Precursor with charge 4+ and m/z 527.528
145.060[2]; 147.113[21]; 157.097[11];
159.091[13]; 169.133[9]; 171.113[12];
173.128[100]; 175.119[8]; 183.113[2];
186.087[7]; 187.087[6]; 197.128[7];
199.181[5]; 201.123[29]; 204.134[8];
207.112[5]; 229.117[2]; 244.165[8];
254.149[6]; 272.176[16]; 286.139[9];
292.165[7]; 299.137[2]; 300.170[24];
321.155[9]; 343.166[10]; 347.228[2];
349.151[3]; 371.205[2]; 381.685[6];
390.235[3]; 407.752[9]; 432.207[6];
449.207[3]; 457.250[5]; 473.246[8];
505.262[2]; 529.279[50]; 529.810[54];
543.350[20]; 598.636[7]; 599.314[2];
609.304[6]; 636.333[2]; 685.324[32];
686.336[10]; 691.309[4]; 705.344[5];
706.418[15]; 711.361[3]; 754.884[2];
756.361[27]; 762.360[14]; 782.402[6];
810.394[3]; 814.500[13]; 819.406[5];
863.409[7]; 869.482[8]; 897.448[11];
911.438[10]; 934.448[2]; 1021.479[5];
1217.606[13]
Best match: SLIGVEYKPVSATGAEDKDK
Match confidence: confident, 99%
Modified residues: none
Calculated monoisotopic mass: 2106.0845 Da
Explained intensity: 36%
Neutral mass: 2106.083 Da
Residues whose order the peaks leave open: S1-L2, G4-V5, Y7-K8, P9-V10, A15-E16, K18-D19
Ions assigned:
mz,ion
147.113,y1
173.128,a2
183.113,b2-H2O
201.123,b2
286.139,internal GVE
381.685,y7^2+
390.235,y3
432.207,y8^2+
505.262,y4
598.636,y17^3+
609.304,y12^2+
636.333,y18^3+
705.344,y6
754.884,y14^2+
762.360,y7
810.394,y15-H2O^2+
819.406,y15^2+
863.409,y8
897.448,y17^2+
934.448,y9
1021.479,y10
1217.606,y12

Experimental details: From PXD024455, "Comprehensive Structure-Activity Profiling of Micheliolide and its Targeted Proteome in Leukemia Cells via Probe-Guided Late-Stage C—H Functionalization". The specimen is from Homo sapiens. Recorded for this sample: strain: M9-ENL1; material: cell lysate; extract: neutravidin pull-down with biotinylated micheliolide probe. Peptides were produced with trypsin as the protease. MS/MS on Q Exactive Plus, fragmentation by HCD.